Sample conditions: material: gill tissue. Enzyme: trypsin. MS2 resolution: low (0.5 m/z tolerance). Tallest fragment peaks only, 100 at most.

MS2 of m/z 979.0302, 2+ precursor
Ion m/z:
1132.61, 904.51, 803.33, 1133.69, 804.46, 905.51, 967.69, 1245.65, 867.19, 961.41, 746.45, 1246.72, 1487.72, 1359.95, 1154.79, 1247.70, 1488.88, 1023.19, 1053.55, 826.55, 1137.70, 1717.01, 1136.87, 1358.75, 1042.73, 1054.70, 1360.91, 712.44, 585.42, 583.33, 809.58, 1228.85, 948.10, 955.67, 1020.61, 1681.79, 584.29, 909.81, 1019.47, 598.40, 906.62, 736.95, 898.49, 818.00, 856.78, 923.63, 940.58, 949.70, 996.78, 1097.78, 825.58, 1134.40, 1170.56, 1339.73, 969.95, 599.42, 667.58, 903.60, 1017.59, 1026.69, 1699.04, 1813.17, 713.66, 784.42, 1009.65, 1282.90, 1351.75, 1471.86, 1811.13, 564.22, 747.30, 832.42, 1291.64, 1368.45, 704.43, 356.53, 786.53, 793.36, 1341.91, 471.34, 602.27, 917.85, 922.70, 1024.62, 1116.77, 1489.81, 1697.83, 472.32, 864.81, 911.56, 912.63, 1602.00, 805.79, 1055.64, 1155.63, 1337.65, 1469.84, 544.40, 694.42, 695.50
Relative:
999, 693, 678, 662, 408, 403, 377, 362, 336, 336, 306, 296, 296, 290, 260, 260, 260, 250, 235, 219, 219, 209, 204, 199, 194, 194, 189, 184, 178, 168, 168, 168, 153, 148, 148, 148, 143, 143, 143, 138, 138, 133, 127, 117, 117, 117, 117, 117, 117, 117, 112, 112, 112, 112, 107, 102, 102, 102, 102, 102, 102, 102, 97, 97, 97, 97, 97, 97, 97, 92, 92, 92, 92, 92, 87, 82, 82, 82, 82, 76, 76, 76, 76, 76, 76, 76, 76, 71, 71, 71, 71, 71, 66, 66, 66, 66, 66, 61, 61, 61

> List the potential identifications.
IQDIEIIDLTGSGDNILK (confidence 99%)

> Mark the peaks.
{"602.27": "y5", "694.42": "b6-H2O", "695.50": "b6-NH3", "712.44": "b6", "746.45": "y7", "747.30": "y7 13C", "803.33": "y8", "804.46": "y8 13C", "825.58": "b7", "904.51": "y9", "905.51": "y9 13C", "912.63": "a8", "922.70": "y17 2+", "940.58": "b8", "969.95": "precursor-H2O 2+", "1017.59": "y10", "1053.55": "b9", "1054.70": "b9 13C", "1132.61": "y11", "1133.69": "y11 13C", "1137.70": "b10-NH3", "1245.65": "y12", "1246.72": "y12 13C", "1337.65": "b13-H2O", "1358.75": "y13", "1469.84": "y14-H2O", "1487.72": "y14", "1488.88": "y14 13C", "1697.83": "b16"}

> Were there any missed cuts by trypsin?
No, none.